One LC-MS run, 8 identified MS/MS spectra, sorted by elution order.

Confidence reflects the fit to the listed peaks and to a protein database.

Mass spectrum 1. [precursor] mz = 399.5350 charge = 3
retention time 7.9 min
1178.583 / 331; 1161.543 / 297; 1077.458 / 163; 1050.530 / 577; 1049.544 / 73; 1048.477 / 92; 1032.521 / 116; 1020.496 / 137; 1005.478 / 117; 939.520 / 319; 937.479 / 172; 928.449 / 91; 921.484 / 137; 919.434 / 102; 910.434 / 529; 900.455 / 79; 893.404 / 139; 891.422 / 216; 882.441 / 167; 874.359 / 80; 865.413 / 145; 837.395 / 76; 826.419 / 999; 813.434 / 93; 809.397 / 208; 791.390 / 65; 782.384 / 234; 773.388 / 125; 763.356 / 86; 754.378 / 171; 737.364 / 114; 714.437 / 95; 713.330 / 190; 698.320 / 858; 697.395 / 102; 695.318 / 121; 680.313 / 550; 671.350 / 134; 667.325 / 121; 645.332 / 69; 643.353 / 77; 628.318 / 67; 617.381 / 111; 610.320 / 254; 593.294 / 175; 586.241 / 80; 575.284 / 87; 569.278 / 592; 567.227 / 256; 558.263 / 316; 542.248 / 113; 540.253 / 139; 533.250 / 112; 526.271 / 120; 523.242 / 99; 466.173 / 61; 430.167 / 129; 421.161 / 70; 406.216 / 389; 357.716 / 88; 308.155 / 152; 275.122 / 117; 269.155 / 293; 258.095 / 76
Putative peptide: EQIKEYHHL - near certain
Matched intensity: 58%
Measured neutral mass: 1195.583 Da
Marked peaks: 269.155 = y2, 275.122 = int HH, 406.216 = y3, 430.167 = int EYH, 533.250 = b8^2+, 558.263 = int KEYH, 567.227 = int EYHH, 569.278 = y4, 610.320 = b5-18, 628.318 = b5, 680.313 = y5-18, 698.320 = y5, 773.388 = b6-18, 791.390 = b6, 809.397 = y6-17, 826.419 = y6, 900.455 = a7, 910.434 = b7-18, 921.484 = y7-18, 928.449 = b7, 939.520 = y7, 1048.477 = b8-17, 1049.544 = y8-18, 1050.530 = y8-17

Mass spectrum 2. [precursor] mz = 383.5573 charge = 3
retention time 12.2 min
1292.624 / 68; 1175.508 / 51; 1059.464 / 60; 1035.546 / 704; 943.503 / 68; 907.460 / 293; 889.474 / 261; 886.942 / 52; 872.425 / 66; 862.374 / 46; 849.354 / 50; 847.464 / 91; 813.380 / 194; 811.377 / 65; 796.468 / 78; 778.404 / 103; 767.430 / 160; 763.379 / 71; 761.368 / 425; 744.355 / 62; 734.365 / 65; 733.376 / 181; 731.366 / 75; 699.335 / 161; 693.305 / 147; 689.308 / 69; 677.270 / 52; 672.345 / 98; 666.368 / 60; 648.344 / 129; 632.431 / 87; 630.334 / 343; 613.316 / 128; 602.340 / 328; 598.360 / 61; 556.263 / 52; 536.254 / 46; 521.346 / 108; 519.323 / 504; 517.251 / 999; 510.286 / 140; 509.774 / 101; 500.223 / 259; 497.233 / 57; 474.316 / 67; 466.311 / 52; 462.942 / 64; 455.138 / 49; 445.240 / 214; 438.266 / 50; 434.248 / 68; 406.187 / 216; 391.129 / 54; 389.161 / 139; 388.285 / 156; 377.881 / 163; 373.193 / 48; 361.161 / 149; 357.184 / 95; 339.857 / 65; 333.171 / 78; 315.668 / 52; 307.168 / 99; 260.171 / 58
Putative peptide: RECKLMKKL - near certain
Matched intensity: 51%
Measured neutral mass: 1147.650 Da
Marked peaks: 260.171 = y4^2+, 307.168 = b5-17^2+, 315.668 = b5^2+, 361.161 = a3, 377.881 = p-17^3+, 388.285 = y3, 389.161 = b3, 445.240 = b7^2+, 500.223 = b4-17, 517.251 = b4, 519.323 = y4, 602.340 = a5, 613.316 = b5-17, 630.334 = b5, 632.431 = y5, 733.376 = a6, 744.355 = b6-17, 761.368 = b6, 872.425 = b7-17, 889.474 = b7

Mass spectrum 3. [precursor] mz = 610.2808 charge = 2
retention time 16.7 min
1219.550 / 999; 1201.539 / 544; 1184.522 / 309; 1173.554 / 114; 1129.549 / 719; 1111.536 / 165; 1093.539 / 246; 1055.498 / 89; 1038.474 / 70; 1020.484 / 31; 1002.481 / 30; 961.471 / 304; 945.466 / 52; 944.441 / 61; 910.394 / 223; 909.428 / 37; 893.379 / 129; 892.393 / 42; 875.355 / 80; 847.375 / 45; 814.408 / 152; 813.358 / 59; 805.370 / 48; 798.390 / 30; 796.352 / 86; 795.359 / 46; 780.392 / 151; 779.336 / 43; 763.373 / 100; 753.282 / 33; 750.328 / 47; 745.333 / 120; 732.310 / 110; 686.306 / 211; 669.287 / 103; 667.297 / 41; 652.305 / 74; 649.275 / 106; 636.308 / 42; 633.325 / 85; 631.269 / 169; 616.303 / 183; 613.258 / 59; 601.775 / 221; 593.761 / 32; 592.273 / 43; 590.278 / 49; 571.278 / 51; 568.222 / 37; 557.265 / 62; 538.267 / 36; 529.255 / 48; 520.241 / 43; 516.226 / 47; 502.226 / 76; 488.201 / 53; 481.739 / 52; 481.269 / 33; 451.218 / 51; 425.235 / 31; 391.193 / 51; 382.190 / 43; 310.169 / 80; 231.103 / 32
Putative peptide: EEFKDFNKY - near certain
Matched intensity: 44%
Measured neutral mass: 1218.547 Da
Marked peaks: 231.103 = a2, 310.169 = y2, 391.193 = int FKD, 516.226 = b4-18, 520.241 = int EFKD, 538.267 = int FKDF, 571.278 = y4, 601.775 = p-17^2+, 631.269 = b5-18, 649.275 = b5, 669.287 = y5-17, 686.306 = y5, 779.336 = b6-17, 796.352 = b6, 814.408 = y6, 892.393 = b7-18, 893.379 = b7-17, 910.394 = b7, 944.441 = y7-17, 961.471 = y7, 1020.484 = b8-18, 1038.474 = b8, 1219.550 = p

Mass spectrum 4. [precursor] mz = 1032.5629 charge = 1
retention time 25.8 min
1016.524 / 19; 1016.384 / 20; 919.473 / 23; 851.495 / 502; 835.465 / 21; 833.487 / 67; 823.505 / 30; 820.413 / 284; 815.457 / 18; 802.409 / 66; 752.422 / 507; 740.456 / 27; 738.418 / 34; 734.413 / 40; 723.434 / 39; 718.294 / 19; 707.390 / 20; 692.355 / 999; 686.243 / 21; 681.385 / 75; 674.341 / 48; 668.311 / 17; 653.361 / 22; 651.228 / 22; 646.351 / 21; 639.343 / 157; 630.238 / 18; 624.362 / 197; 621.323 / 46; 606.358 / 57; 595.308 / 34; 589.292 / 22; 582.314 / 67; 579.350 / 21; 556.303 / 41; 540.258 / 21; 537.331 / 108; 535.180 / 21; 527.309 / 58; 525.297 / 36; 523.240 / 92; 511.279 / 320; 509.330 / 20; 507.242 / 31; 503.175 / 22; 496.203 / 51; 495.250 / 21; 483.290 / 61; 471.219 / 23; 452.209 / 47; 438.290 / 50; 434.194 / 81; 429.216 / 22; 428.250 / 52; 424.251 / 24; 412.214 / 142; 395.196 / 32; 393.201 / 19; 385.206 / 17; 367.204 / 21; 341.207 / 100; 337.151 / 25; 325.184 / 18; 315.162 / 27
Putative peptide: IVQPVSGAVY - near certain
Matched intensity: 71%
Measured neutral mass: 1031.556 Da
Marked peaks: 315.162 = int VSGA, 325.184 = int VQP, 341.207 = b3, 412.214 = int QPVS, 424.251 = int VQPV, 511.279 = int PVSGAV, 537.331 = b5, 595.308 = y6, 606.358 = b6-18, 624.362 = b6, 674.341 = y7-18, 681.385 = b7, 692.355 = y7, 734.413 = b8-18, 752.422 = b8, 802.409 = y8-18, 820.413 = y8, 823.505 = a9, 833.487 = b9-18, 851.495 = b9, 919.473 = y9

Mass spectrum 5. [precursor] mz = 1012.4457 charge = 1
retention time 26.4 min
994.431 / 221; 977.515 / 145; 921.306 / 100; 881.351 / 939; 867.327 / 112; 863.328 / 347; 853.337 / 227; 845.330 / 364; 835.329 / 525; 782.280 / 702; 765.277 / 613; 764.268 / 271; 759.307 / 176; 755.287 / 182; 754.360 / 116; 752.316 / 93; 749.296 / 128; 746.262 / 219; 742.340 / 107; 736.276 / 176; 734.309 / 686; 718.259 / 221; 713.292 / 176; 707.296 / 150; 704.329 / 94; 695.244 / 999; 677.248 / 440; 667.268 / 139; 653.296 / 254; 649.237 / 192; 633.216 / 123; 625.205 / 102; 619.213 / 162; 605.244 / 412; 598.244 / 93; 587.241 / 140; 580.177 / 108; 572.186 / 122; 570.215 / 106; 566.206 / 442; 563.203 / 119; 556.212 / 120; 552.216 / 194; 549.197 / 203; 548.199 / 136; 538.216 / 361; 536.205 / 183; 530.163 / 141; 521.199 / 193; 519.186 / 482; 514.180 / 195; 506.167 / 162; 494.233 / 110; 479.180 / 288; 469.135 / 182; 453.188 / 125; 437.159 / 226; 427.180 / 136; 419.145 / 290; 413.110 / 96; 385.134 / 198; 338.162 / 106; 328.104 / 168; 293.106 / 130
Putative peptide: EESGYESVL - near certain
Matched intensity: 35%
Measured neutral mass: 1011.438 Da
Marked peaks: 385.134 = b4-18, 437.159 = int ESGY, 538.216 = a5, 548.199 = b5-18, 566.206 = b5, 677.248 = b6-18, 695.244 = b6, 754.360 = y7, 764.268 = b7-18, 782.280 = b7, 863.328 = b8-18, 881.351 = b8, 994.431 = p-18

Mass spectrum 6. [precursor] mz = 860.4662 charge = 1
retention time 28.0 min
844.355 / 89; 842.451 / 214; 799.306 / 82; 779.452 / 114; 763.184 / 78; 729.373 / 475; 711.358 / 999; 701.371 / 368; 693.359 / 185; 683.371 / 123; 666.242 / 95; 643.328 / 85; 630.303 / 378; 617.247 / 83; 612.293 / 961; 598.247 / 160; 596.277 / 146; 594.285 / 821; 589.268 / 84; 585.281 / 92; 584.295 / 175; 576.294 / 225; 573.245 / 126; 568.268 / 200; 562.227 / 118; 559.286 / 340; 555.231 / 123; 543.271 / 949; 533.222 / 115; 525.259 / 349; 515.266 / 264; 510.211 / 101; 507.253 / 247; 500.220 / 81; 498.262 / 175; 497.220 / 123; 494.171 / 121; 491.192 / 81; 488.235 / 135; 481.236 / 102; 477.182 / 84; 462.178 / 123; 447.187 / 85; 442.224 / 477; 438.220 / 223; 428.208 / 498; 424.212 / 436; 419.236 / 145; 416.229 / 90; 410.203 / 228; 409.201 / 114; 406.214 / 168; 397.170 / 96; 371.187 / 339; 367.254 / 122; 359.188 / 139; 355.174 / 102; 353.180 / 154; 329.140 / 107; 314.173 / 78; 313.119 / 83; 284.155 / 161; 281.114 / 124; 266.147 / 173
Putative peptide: SPVSATSVL - near certain
Matched intensity: 45%
Measured neutral mass: 859.459 Da
Marked peaks: 284.155 = b3, 353.180 = b4-18, 359.188 = int VSAT, 371.187 = b4, 424.212 = b5-18, 442.224 = b5, 525.259 = b6-18, 543.271 = b6, 612.293 = b7-18, 630.303 = b7, 701.371 = a8, 711.358 = b8-18, 729.373 = b8, 842.451 = p-18

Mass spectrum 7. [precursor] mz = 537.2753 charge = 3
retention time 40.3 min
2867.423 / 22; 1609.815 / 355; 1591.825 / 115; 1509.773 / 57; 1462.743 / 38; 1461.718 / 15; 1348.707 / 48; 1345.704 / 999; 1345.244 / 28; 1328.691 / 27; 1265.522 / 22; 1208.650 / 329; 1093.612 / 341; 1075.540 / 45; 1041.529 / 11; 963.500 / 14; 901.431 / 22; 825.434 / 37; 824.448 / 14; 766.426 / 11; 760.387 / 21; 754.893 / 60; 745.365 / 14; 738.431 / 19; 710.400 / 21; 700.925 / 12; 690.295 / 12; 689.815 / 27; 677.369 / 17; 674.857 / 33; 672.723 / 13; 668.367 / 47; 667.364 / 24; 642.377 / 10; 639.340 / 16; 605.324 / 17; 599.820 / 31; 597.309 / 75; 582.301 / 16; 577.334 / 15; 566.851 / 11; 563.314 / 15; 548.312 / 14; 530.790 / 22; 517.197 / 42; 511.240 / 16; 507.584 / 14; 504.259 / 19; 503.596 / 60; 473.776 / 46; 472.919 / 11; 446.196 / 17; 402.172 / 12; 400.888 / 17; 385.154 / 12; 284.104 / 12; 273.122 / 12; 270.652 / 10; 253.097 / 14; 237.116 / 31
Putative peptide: TYHDLRNIFQRF - near certain
Matched intensity: 69%
Measured neutral mass: 1608.804 Da
Marked peaks: 237.116 = a2, 402.172 = b3, 503.596 = y11^3+, 517.197 = b4, 597.309 = y4, 710.400 = y5, 754.893 = y11^2+, 824.448 = y6, 963.500 = y7-17, 1093.612 = y8, 1208.650 = y9, 1328.691 = y10-17, 1345.704 = y10, 1609.815 = p

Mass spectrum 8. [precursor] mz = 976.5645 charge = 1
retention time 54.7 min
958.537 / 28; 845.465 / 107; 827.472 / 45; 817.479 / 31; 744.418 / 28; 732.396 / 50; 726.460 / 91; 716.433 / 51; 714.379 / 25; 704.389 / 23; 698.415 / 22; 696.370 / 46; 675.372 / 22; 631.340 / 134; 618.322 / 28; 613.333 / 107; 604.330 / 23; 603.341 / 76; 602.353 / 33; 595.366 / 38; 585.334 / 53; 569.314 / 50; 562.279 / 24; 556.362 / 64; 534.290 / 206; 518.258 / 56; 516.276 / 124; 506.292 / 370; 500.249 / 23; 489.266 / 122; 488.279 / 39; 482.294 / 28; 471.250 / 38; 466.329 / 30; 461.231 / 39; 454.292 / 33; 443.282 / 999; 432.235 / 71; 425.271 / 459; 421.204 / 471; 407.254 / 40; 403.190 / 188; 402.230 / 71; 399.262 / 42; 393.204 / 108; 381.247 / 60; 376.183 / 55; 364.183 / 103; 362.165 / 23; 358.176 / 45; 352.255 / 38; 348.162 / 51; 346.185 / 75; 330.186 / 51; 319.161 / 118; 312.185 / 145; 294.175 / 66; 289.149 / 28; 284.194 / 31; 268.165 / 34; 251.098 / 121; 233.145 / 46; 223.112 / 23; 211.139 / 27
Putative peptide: SYIGLPLTL - near certain
Matched intensity: 74%
Measured neutral mass: 975.557 Da
Marked peaks: 211.139 = int LP, 233.145 = y2, 251.098 = b2, 268.165 = int GLP, 284.194 = int IGL, 294.175 = int PLT-18, 312.185 = int PLT, 364.183 = b3, 381.247 = int IGLP, 393.204 = a4, 403.190 = b4-18, 421.204 = b4, 425.271 = y4-18, 443.282 = y4, 506.292 = a5, 516.276 = b5-18, 534.290 = b5, 556.362 = y5, 595.366 = y6-18, 603.341 = a6, 613.333 = b6-18, 631.340 = b6, 716.433 = a7, 726.460 = y7, 744.418 = b7, 817.479 = a8, 827.472 = b8-18, 845.465 = b8, 958.537 = p-18

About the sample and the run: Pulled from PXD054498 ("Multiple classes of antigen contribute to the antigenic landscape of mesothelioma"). The sample analysed here came from Homo sapiens. Recorded for this sample: material: pleural effusion cells; clinical group: epithelioid malignant pleural mesothelioma; extract: HLA class I peptides (W6/32 immunoprecipitation). Protease: none. The instrument was Bruker Daltonics timsTOF series.